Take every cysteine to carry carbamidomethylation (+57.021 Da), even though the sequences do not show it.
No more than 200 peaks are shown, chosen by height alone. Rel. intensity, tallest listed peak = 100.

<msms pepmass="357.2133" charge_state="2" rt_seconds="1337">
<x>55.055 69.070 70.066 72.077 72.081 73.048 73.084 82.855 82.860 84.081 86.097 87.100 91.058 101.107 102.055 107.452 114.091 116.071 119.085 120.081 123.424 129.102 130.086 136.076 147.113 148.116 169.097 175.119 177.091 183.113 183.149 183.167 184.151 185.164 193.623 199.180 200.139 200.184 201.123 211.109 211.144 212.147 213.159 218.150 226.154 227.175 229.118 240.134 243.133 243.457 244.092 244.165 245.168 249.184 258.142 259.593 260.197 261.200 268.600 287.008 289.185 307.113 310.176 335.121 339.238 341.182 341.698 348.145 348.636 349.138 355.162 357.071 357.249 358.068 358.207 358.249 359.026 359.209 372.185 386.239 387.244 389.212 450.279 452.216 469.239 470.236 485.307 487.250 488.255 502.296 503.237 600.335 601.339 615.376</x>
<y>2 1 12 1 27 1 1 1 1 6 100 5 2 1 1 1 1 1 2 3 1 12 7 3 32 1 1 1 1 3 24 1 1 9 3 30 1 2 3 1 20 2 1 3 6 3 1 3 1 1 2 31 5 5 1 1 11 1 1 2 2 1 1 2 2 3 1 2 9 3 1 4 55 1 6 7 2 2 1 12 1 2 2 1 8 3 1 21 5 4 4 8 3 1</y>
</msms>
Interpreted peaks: 147.11 y1 +K | 218.15 y2 +A | 289.19 y3 +A | 386.24 y4 +P | 193.62 y4++ | 485.31 y5 +V | 229.12 b2 +EV | 129.10 y1-H2O | 130.09 y1-NH3 | 200.14 y2-H2O | 211.11 b2-H2O | 310.18 b3-H2O | 102.06 a1 | 201.12 a2 | 240.13 internal PAA | 70.07 immonium P | 72.08 immonium V | 84.08 immonium K-NH3 | 101.11 immonium K | 73.08 immonium V iso1 | 148.12 y1 iso1 | 387.24 y4 iso1
Sequences that fit:
1. EVVPAAK | confident
PTMs: none
Elemental formula: C32H56N8O10
Calculated mass: 712.4119 Da
Precursor error: +0.1 ppm
Explained intensity: 23%
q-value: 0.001
Species: Bacillus atrophaeus
Stretches of unproven order: E1-V2

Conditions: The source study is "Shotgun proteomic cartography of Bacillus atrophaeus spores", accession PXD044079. The biological material was derived from Bacillus atrophaeus ATCC 9372. The sample: strain: ATCC 9372; material: spores; extract: SDS-PAGE single band, trypsin digest. Digestion was done with trypsin. The instrument in this experiment was Q Exactive HF.